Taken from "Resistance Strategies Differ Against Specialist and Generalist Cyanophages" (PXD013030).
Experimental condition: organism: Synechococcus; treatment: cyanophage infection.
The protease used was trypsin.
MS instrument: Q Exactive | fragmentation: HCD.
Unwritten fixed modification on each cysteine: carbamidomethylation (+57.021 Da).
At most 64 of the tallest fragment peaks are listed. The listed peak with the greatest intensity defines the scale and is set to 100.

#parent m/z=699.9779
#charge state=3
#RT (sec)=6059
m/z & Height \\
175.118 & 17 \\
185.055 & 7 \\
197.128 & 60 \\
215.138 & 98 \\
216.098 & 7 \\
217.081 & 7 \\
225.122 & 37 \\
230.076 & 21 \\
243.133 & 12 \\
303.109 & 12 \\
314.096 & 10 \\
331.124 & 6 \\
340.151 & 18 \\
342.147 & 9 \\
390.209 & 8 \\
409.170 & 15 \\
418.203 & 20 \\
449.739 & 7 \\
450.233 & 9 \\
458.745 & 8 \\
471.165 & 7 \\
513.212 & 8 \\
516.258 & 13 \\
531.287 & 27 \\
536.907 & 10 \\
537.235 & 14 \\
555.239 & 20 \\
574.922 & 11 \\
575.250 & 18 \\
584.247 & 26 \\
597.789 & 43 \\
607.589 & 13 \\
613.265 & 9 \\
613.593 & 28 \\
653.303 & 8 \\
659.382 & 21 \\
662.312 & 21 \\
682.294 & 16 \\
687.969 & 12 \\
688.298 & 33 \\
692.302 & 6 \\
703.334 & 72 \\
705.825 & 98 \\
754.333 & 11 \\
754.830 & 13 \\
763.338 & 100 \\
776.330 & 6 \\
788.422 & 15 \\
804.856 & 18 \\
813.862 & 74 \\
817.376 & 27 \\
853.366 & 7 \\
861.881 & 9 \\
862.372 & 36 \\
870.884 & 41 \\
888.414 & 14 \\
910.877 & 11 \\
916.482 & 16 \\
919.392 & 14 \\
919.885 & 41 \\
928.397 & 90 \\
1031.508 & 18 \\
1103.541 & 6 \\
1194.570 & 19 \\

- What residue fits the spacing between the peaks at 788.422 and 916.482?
  Spacing 128.060 -> glutamine (Q), residue mass 128.059.

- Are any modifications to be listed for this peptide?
  Nope.

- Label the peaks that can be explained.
  175.118 [y1], 418.203 [y3], 531.287 [y4], 659.382 [y5], 788.422 [y6], 916.482 [y7], 458.745 [y7++], 1031.508 [y8], 516.258 [y8++], 1194.570 [y9], 597.789 [y9++], 662.312 [y10++], 705.825 [y11++], 763.338 [y12++], 813.862 [y13++], 870.884 [y14++], 928.397 [y15++], 243.133 [b2], 449.739 [y7-H2O++], 450.233 [y7-NH3++], 653.303 [y10-H2O++], 754.333 [y12-H2O++], 754.830 [y12-NH3++], 804.856 [y13-H2O++], 861.881 [y14-H2O++], 862.372 [y14-NH3++], 919.392 [y15-H2O++], 919.885 [y15-NH3++], 225.122 [b2-H2O], 340.151 [b3-H2O], 555.239 [b5-H2O], 215.138 [a2], 216.098 [int. NT], 217.081 [int. TD], 230.076 [int. DN], 331.124 [int. DNT]

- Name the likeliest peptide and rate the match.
  ELDNTDSEYDQEKLNER [firm]